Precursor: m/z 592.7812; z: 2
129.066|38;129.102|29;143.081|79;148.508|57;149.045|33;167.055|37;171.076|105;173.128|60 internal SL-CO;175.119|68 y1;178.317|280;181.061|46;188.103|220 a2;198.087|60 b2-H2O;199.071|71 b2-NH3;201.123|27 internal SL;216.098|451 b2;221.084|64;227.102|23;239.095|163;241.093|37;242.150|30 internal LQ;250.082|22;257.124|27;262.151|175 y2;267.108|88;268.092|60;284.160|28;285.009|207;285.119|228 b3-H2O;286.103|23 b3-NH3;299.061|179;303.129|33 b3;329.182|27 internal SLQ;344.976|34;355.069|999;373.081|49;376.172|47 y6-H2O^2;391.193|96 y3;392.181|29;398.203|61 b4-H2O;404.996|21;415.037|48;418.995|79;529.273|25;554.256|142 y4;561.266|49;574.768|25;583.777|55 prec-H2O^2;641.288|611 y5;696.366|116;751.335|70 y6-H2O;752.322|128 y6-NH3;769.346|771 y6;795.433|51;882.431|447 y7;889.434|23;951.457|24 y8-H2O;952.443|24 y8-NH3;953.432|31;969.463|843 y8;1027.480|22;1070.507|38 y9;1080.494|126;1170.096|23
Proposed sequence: NTSLQSYESR
Match probability: 99%
PTMs: none
Formula: C48H77N15O20
Precursor error: +0.8 ppm
Cleavages seen: 9 of 9
Observed mass: 1183.548 Da

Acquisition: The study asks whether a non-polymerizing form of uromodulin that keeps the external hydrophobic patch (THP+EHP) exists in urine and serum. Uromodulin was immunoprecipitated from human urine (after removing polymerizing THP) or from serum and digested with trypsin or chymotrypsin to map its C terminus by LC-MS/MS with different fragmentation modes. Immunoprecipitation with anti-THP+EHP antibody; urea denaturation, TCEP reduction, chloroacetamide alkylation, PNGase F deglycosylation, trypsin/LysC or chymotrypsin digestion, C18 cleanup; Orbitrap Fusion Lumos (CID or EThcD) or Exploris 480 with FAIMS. Experimental condition: organism: Homo sapiens; method: Orbitrap Fusion Lumos, trypsin digest, EThcD. Digestion of the proteins employed trypsin. Fragmented using HCD.